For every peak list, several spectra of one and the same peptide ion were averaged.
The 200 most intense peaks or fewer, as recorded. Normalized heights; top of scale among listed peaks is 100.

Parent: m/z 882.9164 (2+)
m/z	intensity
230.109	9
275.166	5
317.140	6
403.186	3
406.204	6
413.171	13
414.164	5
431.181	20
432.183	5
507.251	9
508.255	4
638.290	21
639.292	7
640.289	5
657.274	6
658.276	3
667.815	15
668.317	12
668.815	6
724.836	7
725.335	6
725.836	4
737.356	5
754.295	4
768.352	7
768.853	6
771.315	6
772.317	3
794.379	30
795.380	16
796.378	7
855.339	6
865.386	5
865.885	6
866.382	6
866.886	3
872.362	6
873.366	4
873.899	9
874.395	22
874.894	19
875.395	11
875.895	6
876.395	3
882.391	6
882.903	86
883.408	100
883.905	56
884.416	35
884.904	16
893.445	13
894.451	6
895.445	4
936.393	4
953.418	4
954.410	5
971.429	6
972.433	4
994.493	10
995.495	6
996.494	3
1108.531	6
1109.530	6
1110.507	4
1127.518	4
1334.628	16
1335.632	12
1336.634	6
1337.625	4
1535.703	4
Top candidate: TQSNPENTVGVMTMAGK (prob. 99%)
Mods: none; Molecular formula: C71H121N21O27S2; Matched intensity: 93%; Order taken from the database: T1-Q2, P5-E6, A15-K17
Peak assignments:
- y3, 275.166
- y4, 406.204
- y5, 507.251
- y6, 638.290
- y7, 737.356
- y8, 794.379
- y9, 893.445
- y10, 994.493
- y11, 1108.531
- y13, 1334.628
- y13(2+), 667.815
- y14(2+), 724.836
- y15, 1535.703
- y15(2+), 768.352
- b2, 230.109
- b3, 317.140
- b4, 431.181
- b6, 657.274
- b7, 771.315
- b8, 872.362
- b9, 971.429
- b11, 1127.518
- b4-H2O, 413.171
- b7-NH3, 754.295
- b8-NH3, 855.339
- b9-H2O, 953.418
- b9-NH3, 954.410
- a4, 403.186
- prec-H2O(2+), 873.899
- prec-NH3(2+), 874.395
- prec(2+), 882.903
- b4+i, 432.183
- y5+i, 508.255
- y6+i, 639.292
- y6+2i, 640.289
- b6+i, 658.276
- y13(2+)+i, 668.317
- y13(2+)+2i, 668.815
- y14(2+)+i, 725.335
- y14(2+)+2i, 725.836
- y15(2+)+i, 768.853
- b7+i, 772.317
- y8+i, 795.380
- y8+2i, 796.378
- b8+i, 873.366
- prec-NH3(2+)+i, 874.894
- prec-NH3(2+)+2i, 875.395
- prec-NH3(2+)+3i, 875.895
- prec(2+)+i, 883.408
- prec(2+)+2i, 883.905
- prec(2+)+3i, 884.416
- y9+i, 894.451
- y9+2i, 895.445
- b9+i, 972.433
- y10+i, 995.495
- y10+2i, 996.494
- y11+i, 1109.530
- y13+i, 1335.632
- y13+2i, 1336.634
- y13+3i, 1337.625

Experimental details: organism=Zea mays. The spectra were recorded with CID fragmentation.